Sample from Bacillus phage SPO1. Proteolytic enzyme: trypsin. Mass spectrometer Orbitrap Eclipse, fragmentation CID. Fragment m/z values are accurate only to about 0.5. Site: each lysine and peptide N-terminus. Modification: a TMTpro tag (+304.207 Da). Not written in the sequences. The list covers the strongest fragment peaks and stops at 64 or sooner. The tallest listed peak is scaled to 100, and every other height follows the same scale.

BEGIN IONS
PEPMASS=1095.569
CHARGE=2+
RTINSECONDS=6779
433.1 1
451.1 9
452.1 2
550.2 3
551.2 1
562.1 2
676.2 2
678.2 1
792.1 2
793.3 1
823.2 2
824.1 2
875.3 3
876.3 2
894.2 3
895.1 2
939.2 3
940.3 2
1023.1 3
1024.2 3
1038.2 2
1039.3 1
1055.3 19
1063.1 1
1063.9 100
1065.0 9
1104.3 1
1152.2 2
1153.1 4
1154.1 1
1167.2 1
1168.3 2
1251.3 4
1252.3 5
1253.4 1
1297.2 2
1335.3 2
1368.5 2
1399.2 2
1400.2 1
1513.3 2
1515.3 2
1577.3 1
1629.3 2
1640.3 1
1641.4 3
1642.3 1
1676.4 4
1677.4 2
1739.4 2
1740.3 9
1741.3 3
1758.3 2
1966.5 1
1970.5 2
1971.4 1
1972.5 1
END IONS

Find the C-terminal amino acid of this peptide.
K, that is, lysine.

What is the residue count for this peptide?
Length: 13 residues.

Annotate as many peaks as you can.
ion	m/z
y1+ +K	451.1
y2+ +V	550.2
y3+ +Q	678.2
y4+ +N	792.1
y5+ +M(ox)	939.2
b2+ +QE	562.1
b4+ +NF	823.2
b5+ +A	894.2
b6+ +E	1023.1
b7+ +E	1152.2
b8+ +V	1251.3
y1+ 13C	452.1
y2+ 13C	551.2
y4+ 13C	793.3

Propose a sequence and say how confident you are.
QENFAEEVM(ox)NQVK - very high, 99%

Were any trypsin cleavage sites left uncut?
Zero.

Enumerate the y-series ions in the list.
y1, y2, y3, y4 and y5.